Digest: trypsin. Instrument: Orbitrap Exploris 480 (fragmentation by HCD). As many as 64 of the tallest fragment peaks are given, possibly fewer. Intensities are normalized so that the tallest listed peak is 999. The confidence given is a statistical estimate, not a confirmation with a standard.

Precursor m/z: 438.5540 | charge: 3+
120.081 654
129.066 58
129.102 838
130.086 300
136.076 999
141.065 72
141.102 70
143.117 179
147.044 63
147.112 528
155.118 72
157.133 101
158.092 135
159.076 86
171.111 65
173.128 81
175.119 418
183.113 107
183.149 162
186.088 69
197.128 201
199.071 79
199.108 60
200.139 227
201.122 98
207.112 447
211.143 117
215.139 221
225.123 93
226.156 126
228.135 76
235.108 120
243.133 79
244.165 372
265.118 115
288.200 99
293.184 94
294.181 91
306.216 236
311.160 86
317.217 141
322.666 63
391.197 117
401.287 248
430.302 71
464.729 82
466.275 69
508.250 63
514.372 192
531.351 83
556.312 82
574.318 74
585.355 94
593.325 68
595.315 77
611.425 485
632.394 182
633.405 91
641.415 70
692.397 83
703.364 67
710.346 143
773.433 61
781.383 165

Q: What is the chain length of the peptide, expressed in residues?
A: The peptide is 11 residues long.

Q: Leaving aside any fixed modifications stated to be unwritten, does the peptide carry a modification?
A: No, nothing to report.

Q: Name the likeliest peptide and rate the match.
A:
  NLASFADEYRK (prob. 0.99)

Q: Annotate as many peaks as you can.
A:
- 147.112: y1
- 466.275: y3
- 595.315: y4
- 710.346: y5
- 781.383: y6
- 391.197: y6^2
- 464.729: y7^2
- 508.250: y8^2
- 228.135: b2
- 129.102: y1-18
- 130.086: y1-17
- 200.139: a2
- 120.081: imm. F
- 136.076: imm. Y
Probably co-isolated: KVSATSEPLLLR, 3+, precursor 438.60. Ions: y1 175.119, y2 288.200, y3 401.287, y4 514.372, b6 574.318, y5 611.425, b7 703.364